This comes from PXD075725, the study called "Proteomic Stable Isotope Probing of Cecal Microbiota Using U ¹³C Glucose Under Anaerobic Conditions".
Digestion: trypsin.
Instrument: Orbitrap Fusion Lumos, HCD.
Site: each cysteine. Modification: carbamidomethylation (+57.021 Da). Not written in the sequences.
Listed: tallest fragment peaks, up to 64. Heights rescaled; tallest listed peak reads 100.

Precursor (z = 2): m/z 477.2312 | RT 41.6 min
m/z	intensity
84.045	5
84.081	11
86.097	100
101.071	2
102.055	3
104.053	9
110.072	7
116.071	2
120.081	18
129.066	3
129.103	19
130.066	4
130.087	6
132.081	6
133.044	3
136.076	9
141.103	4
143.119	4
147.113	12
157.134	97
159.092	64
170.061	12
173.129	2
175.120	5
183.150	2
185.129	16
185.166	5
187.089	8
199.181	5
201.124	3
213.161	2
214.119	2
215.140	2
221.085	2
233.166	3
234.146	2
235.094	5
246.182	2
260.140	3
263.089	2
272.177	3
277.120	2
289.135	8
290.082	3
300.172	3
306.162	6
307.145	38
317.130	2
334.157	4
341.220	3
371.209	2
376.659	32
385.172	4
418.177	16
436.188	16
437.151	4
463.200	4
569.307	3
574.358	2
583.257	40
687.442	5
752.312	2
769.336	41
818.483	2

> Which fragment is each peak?
147.113: y1 +K; 307.145: y2 +C; 436.188: y3 +E; 583.257: y4 +F; 769.336: y5 +W; 385.172: y5 2+; 185.129: b2 +AL; 371.209: b3 +W; 129.103: y1-H2O; 130.087: y1-NH3; 289.135: y2-H2O; 418.177: y3-H2O; 752.312: y5-NH3; 376.659: y5-NH3 2+; 157.134: a2; 272.177: int LW-CO; 277.120: int FE; 290.082: int EC; 300.172: int LW; 306.162: int WF-CO; 334.157: int WF; 437.151: int FEC; 463.200: int WFE; 84.045: E-H2O immonium; 84.081: K-NH3 immonium; 86.097: L/I immonium; 102.055: E immonium; 120.081: F immonium; 133.044: C(cam) immonium; 159.092: W immonium

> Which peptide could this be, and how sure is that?
ALWFECK (confidence 99%)